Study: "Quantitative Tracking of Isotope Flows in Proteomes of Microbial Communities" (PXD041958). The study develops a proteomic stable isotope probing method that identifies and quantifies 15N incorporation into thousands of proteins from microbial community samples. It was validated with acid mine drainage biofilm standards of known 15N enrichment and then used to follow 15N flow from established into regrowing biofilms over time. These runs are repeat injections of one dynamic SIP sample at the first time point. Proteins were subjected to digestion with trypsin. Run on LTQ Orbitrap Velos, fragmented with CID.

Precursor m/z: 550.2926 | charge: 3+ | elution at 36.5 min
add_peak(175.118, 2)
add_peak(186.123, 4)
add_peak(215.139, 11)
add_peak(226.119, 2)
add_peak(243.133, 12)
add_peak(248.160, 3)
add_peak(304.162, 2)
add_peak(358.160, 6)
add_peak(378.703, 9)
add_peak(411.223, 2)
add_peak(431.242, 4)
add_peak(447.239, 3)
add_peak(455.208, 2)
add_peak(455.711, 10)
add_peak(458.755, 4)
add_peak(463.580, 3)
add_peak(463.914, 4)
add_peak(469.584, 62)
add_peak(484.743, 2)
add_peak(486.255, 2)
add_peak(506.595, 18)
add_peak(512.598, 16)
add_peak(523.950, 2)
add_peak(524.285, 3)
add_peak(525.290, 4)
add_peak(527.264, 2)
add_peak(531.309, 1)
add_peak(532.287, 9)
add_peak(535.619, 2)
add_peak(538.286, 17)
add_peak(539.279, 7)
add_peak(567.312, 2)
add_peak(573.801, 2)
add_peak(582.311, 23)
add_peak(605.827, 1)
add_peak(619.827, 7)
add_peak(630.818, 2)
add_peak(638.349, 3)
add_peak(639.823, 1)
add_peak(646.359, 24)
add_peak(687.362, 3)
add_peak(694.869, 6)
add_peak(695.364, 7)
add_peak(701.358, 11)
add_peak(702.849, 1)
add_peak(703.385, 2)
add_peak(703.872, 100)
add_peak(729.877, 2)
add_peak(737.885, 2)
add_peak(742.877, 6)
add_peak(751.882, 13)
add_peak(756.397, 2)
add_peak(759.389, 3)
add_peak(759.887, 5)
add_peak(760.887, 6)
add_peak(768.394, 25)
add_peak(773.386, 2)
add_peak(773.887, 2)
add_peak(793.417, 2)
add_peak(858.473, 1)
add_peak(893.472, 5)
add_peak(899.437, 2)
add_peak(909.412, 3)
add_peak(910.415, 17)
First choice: IQ(deam)DKNRPSAAGVYTK - 99%
PTMs: deamidation on Q2
Precursor error: -1.2 ppm
Share of listed intensity explained: 72%
Backbone bonds with an ion: 11 of 14
Precursor neutral mass: 1647.856 Da
Order taken from the database: P7-A9, G11-V12
Explained peaks:
add_peak(175.118, 2) <unknown>
add_peak(186.123, 4) <unknown>
add_peak(215.139, 11) <a2>
add_peak(226.119, 2) <unknown>
add_peak(243.133, 12) <b2>
add_peak(248.160, 3) <y2>
add_peak(304.162, 2) <unknown>
add_peak(358.160, 6) <b3>
add_peak(378.703, 9) <b6++>
add_peak(411.223, 2) <y3>
add_peak(431.242, 4) <y12+++>
add_peak(447.239, 3) <y9++>
add_peak(455.208, 2) <unknown>
add_peak(455.711, 10) <unknown>
add_peak(458.755, 4) <unknown>
add_peak(463.580, 3) <unknown>
add_peak(463.914, 4) <unknown>
add_peak(469.584, 62) <y13+++>
add_peak(484.743, 2) <unknown>
add_peak(486.255, 2) <b4>
add_peak(506.595, 18) <unknown>
add_peak(512.598, 16) <y14+++>
add_peak(523.950, 2) <unknown>
add_peak(524.285, 3) <unknown>
add_peak(525.290, 4) <y10++>
add_peak(527.264, 2) <unknown>
add_peak(531.309, 1) <unknown>
add_peak(532.287, 9) <unknown>
add_peak(535.619, 2) <unknown>
add_peak(538.286, 17) <unknown>
add_peak(539.279, 7) <unknown>
add_peak(567.312, 2) <y5>
add_peak(573.801, 2) <y11-NH3++>
add_peak(582.311, 23) <y11++>
add_peak(605.827, 1) <unknown>
add_peak(619.827, 7) <b12++>
add_peak(630.818, 2) <unknown>
add_peak(638.349, 3) <y6>
add_peak(639.823, 1) <unknown>
add_peak(646.359, 24) <y12++>
add_peak(687.362, 3) <unknown>
add_peak(694.869, 6) <y13-H2O++>
add_peak(695.364, 7) <y13-NH3++>
add_peak(701.358, 11) <b13++>
add_peak(702.849, 1) <unknown>
add_peak(703.385, 2) <unknown>
add_peak(703.872, 100) <y13++>
add_peak(729.877, 2) <unknown>
add_peak(737.885, 2) <unknown>
add_peak(742.877, 6) <b14-H2O++>
add_peak(751.882, 13) <b14++>
add_peak(756.397, 2) <b6>
add_peak(759.389, 3) <y14-H2O++>
add_peak(759.887, 5) <y14-H2O++ isotope>
add_peak(760.887, 6) <unknown>
add_peak(768.394, 25) <y14++>
add_peak(773.386, 2) <unknown>
add_peak(773.887, 2) <unknown>
add_peak(793.417, 2) <unknown>
add_peak(858.473, 1) <unknown>
add_peak(893.472, 5) <y9>
add_peak(899.437, 2) <unknown>
add_peak(909.412, 3) <unknown>
add_peak(910.415, 17) <unknown>